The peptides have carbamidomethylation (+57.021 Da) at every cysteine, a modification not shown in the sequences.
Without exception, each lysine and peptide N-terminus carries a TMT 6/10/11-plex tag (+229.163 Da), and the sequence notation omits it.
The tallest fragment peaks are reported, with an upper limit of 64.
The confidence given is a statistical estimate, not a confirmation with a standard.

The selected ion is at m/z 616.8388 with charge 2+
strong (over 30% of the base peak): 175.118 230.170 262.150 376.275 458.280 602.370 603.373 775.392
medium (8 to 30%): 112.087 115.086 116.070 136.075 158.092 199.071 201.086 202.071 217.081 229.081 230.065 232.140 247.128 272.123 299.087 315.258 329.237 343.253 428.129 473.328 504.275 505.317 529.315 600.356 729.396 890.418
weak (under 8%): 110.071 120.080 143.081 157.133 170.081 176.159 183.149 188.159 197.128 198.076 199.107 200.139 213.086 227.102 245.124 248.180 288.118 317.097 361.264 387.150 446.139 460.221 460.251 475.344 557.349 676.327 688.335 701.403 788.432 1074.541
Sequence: IN(+0.98)AAEIESR
Assignment confidence: 0.99
Runners-up: n/a
Modifications: deamidation on N2
Elemental formula: C49[13C]4H90N13[15N]O19
Calculated monoisotopic mass: 1231.6611 Da
Error: +1.6 ppm
Matched intensity: 47%
Species: Homo sapiens
Precursor neutral mass: 1231.663 Da
Order taken from the database: I6-E7
Marked peaks:
175.12 → y_1 +R
262.15 → y_2 +S
504.28 → y_4 +IE
775.39 → y_7 +AAE
890.42 → y_8 +N(+0.98)
343.25 → b_1 +I
458.28 → b_2 +N(+0.98)
529.32 → b_3 +A
600.36 → b_4 +A
729.40 → b_5 +E
158.09 → y_1-17
245.12 → y_2-17
315.26 → a_1
701.40 → a_5
272.12 → int AAE
387.15 → int N(+0.98)AAE
112.09 → R-17 immonium
230.17 → cleaved tag

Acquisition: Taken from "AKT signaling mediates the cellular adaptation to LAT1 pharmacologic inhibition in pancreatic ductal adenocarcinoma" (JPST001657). The sample analysed here came from Homo sapiens. Experimental condition: strain: MIA PaCa-2; material: cells. Cleavage enzyme: trypsin. Run on Q Exactive.